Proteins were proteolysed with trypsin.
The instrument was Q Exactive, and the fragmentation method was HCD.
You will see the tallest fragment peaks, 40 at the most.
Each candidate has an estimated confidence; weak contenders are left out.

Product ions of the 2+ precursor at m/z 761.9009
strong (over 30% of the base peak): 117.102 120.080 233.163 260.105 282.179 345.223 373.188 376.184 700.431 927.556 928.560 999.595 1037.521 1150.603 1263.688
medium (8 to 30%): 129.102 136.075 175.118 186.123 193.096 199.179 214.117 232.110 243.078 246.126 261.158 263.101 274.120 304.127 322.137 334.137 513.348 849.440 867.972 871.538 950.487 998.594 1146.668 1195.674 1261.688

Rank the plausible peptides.
VC[Carbamidomethyl]LISTFLEDGIR, confident, 99%

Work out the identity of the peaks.
* 120.080 = immonium F
* 175.118 = y1
* 232.110 = a2
* 260.105 = b2
* 345.223 = y3
* 373.188 = b3
* 849.440 = y7
* 950.487 = y8
* 1037.521 = y9
* 1150.603 = y10
* 1263.688 = y11
Likely co-fragmented peptide: IFDFAGGIPTTLLR, charge 2, m/z 760.93; its peaks: b2 261.158, b3 376.184, y6 700.431, y9 927.556, y10 998.594